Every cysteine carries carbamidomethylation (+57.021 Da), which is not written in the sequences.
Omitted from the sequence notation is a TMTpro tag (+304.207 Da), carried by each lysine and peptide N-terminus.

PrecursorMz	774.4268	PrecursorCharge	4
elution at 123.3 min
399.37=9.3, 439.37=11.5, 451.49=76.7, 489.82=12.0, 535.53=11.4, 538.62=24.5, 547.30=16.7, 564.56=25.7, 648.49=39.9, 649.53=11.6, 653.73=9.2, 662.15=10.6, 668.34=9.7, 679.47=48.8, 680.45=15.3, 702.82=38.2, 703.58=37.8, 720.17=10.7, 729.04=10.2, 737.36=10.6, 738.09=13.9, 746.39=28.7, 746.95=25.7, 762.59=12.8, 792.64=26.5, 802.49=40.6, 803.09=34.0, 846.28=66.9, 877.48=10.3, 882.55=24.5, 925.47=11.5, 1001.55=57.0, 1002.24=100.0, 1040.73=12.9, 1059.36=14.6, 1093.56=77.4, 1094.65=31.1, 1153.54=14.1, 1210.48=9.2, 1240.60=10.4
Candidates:
1. MVITQTDPDVSPGTTNLDIIDLK (99%)
Elemental formula: C123[13C]14H230N28[15N]4O45S | Monoisotopic mass: 3093.6765 Da | Precursor mass error: +0.5 ppm | Matched intensity: 55% | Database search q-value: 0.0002 | From protein: MAM domain-containing glycosylphosphatidylinositol anchor protein 2 (Mdga2, P60755) | Location: 386-408 | Residues the ladder does not order: M1-V2, T4-Q5, P8-V10, P12-I19
Matched peaks: 451.49 y1, 564.56 y2, 679.47 y3, 792.64 y4, 802.49 y12 2+, 846.28 y13 2+, 1001.55 y16 2+, 1059.36 y17 2+, 535.53 b2, 648.49 b3, 877.48 b5, 1093.56 b7, 746.39 b11 2+, 649.53 b3 isotope, 680.45 y3 isotope, 1094.65 b7 isotope

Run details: Taxonomy: Mus musculus. Conditions of this sample: material: retina; mixed conditions: nine mouse strains at 4, 12 and 18 months, both sexes, plus pooled carrier channel. The peptides come from proteins digested with trypsin. Spectra were acquired by CID fragmentation; the instrument was Orbitrap Eclipse. MS2 resolution: low (0.5 m/z tolerance).